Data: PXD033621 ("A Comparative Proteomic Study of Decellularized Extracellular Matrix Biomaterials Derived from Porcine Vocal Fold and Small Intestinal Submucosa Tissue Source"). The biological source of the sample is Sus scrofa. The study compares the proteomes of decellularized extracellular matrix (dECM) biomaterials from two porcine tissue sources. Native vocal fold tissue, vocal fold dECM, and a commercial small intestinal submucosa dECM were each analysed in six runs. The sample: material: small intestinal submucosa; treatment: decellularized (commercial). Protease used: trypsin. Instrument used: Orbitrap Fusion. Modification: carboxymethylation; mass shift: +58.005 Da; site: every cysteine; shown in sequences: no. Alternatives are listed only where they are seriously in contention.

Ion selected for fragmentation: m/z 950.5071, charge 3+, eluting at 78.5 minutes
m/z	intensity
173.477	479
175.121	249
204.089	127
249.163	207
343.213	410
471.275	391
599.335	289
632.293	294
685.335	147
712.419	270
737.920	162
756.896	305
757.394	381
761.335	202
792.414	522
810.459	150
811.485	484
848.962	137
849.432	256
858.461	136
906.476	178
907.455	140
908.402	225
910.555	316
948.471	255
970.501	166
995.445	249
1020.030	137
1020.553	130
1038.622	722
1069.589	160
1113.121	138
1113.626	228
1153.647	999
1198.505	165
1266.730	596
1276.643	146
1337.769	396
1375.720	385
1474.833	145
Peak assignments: 175.121 = y1+; 249.163 = a2+; 471.275 = y5+; 599.335 = y7+; 712.419 = y8+; 737.920 = y15++; 756.896 = b14++; 757.394 = b14++ isotope; 792.414 = b15++; 811.485 = y9+; 848.962 = b16++; 906.476 = b17++; 910.555 = y10+; 948.471 = b8+; 970.501 = b18++; 1020.030 = b19++; 1038.622 = y11+; 1069.589 = y22++; 1113.121 = y23++; 1113.626 = y23++ isotope; 1153.647 = y12+; 1266.730 = y13+; 1276.643 = b12+; 1337.769 = y14+; 1375.720 = b13+; 1474.833 = y15+
What it could be:
* YLNSFSHVGTGIVHAIN[Deamidated]QVVLGAPAGAR (99%)
Monoisotopic mass: 2848.4984 Da
Explained intensity: 73%
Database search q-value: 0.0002
Precursor neutral mass: 2848.499 Da
Order not shown by the fragments: Y1-F5, H7-V8, G9-I12, G22-A23, P24-A27